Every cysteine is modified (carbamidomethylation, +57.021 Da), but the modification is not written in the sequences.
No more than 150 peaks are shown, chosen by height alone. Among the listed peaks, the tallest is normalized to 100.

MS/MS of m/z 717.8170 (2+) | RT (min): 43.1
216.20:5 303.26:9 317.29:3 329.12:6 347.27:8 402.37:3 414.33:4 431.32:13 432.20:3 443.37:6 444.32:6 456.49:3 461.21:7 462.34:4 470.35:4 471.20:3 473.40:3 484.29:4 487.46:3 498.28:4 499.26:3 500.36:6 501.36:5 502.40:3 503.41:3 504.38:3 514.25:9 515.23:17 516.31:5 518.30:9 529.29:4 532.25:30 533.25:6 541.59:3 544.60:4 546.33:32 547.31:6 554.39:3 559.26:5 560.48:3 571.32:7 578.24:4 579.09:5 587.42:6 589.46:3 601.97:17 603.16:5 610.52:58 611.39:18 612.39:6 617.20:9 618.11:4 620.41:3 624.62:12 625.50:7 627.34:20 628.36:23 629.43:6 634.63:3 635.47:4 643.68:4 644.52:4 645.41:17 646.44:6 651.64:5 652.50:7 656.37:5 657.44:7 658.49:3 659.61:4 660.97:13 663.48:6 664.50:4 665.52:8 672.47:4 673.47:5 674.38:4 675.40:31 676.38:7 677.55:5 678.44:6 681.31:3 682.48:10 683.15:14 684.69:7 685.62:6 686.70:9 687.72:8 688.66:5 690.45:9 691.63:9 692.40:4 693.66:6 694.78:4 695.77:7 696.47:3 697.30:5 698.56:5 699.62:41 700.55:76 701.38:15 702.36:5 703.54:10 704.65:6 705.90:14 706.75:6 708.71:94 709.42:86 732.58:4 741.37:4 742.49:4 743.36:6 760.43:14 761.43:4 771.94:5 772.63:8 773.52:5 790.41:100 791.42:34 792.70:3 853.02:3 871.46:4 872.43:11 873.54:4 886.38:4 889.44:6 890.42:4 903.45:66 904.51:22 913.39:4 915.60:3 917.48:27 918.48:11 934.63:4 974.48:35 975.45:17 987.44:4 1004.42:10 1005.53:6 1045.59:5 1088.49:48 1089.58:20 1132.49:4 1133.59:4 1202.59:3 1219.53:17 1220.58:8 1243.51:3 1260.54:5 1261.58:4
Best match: NTMNALDEDQQR
Match probability: 99%
Modifications: none; Elemental formula: C55H91N19O24S; Monoisotopic mass: 1433.6205 Da; Error: -0.7 ppm; Share of listed intensity explained: 54%; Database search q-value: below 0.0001; Order not shown by the fragments: none
What each peak is: b2 (216.20), y2 (303.26), b3-H2O (329.12), y3 (431.32), y3 M+1 (432.20), b4 (461.21), b5-H2O (514.25), b5-NH3 (515.23), b5-NH3 M+1 (516.31), y4-NH3 (529.29), b5 (532.25), b5 M+1 (533.25), y4 (546.33), y4 M+1 (547.31), y10++ (610.52), b6-H2O (627.34), b6-NH3 (628.36), b6-NH3 M+1 (629.43), b6 (645.41), b6 M+1 (646.44), y11++ (660.97), y5 (675.40), y5 M+1 (676.38), parent-H2O++ (708.71), b7-NH3 (743.36), b7 (760.43), b7 M+1 (761.43), y6 (790.41), y6 M+1 (791.42), b8-H2O (871.46), b8-NH3 (872.43), b8-NH3 M+1 (873.54), y7-NH3 (886.38), b8 (889.44), b8 M+1 (890.42), y7 (903.45), y7 M+1 (904.51), y8 (974.48), y8 M+1 (975.45), b9-NH3 (987.44), b9 (1004.42), b9 M+1 (1005.53), y9 (1088.49), y9 M+1 (1089.58), b10 (1132.49), b10 M+1 (1133.59), y10-NH3 (1202.59), y10 (1219.53), y10 M+1 (1220.58), b11-NH3 (1243.51), b11 (1260.54), b11 M+1 (1261.58)

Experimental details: This one is from Magallana gigas. The sample: material: gill mitochondria; extract: phosphoprotein-enriched mitochondrial proteins. Protease for the digest: trypsin. Fragment ions were generated by CID. Fragment tolerance: 0.5 m/z.